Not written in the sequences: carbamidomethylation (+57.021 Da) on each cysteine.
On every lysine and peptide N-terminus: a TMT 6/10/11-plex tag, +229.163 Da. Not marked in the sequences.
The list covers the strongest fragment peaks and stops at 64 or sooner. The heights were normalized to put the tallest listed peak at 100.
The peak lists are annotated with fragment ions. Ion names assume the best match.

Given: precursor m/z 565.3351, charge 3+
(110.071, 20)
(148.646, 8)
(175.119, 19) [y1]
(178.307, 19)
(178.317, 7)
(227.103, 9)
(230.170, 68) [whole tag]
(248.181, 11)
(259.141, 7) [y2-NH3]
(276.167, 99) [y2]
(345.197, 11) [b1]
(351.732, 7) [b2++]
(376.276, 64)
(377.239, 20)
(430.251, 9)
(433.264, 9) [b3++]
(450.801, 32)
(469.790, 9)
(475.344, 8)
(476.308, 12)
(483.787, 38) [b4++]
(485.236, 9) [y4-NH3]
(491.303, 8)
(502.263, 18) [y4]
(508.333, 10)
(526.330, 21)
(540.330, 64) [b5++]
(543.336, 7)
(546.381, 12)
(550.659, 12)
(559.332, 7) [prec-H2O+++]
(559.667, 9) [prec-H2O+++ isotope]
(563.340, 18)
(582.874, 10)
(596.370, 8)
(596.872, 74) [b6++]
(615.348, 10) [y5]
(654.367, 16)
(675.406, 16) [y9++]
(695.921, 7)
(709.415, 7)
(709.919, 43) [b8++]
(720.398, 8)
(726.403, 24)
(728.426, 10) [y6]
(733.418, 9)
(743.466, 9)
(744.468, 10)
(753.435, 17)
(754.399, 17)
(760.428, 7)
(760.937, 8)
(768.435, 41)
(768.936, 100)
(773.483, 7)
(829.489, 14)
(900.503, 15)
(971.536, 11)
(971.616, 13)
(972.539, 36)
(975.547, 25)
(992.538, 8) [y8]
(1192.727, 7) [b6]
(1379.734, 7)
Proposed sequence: DKYTILPETR [confident]
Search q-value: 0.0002
Residues the ladder does not order: P7-E8

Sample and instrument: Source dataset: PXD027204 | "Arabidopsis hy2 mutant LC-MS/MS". Organism of origin: Arabidopsis thaliana. The sample: strain: Col-4; material: seedlings; genotype: wild type; medium: half-strength Murashige and Skoog, 1% sucrose, agar; fraction: 5. The proteins had been digested by trypsin. The instrument was Orbitrap Fusion Lumos, and the fragmentation method was HCD.